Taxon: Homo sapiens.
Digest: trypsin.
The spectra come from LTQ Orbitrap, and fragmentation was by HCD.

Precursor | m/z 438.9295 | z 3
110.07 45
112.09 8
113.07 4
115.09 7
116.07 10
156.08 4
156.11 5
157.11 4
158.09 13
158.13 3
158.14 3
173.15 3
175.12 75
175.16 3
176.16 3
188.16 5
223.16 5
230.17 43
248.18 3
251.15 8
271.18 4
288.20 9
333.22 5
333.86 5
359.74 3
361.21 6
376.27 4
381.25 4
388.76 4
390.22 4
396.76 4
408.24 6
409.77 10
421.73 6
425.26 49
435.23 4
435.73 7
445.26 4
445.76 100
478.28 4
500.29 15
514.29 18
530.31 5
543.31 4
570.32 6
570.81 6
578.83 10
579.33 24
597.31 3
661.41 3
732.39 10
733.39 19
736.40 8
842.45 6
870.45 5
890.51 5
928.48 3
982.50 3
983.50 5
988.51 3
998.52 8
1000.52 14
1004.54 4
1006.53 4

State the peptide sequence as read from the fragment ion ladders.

Precursor at m/z 438.9295 and 3+, hence neutral mass 1313.767 Da.

The y series is read from the C-terminus and starts from water plus a proton (19.018):
y1 175.12: +156.10 = R
y2 288.20: +113.08 = L/I
y3 425.26: +137.06 = H
y5 597.31: +172.05 = a gap consistent with D + G
Gap from the last y ion to MH+: 717.46 = a gap consistent with K(+229.16) + M, after taking off the terminal +229.16

From a start of one proton (1.007), the b ions read from the N-terminal end:
b1 361.21: +360.20 = M with the terminal +229.16
b? 890.51: +529.30 = an unassigned stretch
Subtract the last b ion from the whole peptide (MH+, less water): 406.25 = an unassigned stretch

Joining the ladders at b 361.21 and y 597.31: 357.26 = K(+229.16)

The steps fix [TMT6plex]-MK[TMT6plex][172.05]HLR, where a mass stands for residues that they leave open. L stands for leucine or isoleucine, which have the same mass.

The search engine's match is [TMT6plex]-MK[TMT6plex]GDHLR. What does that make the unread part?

172.05: GD, 172.048 by calculation
Its calculated mass is 1313.764 Da, and the precursor gives 1313.767.

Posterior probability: 99%
Peak assignments:
imm. H: 110.07
imm. R-NH3: 112.09
y1-H2O: 157.11
y1-NH3: 158.09
y1: 175.12
internal HL-CO: 223.16
tag ion: 230.17
internal HL: 251.15
y2-NH3: 271.18
y2: 288.20
a1: 333.22
b2 2+: 359.74
b1: 361.21
y3-NH3: 408.24
y3: 425.26
b4 2+: 445.76
b5 2+: 514.29
internal K[TMT6plex]GD: 530.31
y5: 597.31
b4: 890.51